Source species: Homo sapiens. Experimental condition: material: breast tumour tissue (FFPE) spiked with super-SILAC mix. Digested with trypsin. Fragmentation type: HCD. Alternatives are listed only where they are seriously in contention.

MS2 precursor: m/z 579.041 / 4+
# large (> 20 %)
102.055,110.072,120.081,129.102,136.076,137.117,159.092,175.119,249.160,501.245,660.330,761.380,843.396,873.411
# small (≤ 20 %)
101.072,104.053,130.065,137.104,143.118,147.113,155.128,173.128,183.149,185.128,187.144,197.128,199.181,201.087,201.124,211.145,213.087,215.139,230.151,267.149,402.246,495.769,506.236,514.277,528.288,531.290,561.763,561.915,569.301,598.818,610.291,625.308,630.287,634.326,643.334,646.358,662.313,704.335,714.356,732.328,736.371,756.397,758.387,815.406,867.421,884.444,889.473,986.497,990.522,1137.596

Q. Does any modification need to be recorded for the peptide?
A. No modification to report.

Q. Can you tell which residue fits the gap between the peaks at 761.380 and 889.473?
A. Between the peaks lies a gap of 128.093, matching lysine (K), for which the residue mass is 128.095.

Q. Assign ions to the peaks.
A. 102.055 -> imm. E; 120.081 -> imm. F; 159.092 -> imm. W; 175.119 -> y_1; 402.246 -> y_3; 495.769 -> y_8++; 506.236 -> b_8-H2O++; 514.277 -> b_4; 531.290 -> y_4; 569.301 -> y_9++; 634.326 -> y_10-NH3++; 660.330 -> y_5; 662.313 -> b_10++; 714.356 -> b_6; 761.380 -> y_6; 815.406 -> a_7; 843.396 -> b_7; 889.473 -> y_7; 990.522 -> y_8; 1137.596 -> y_9

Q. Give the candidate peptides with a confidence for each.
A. NRKDAEEWFFTKTEELNR (confidence 99%)

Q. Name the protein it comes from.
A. Keratin, type I cytoskeletal 14 (KRT14, P02533), residues 298 to 315.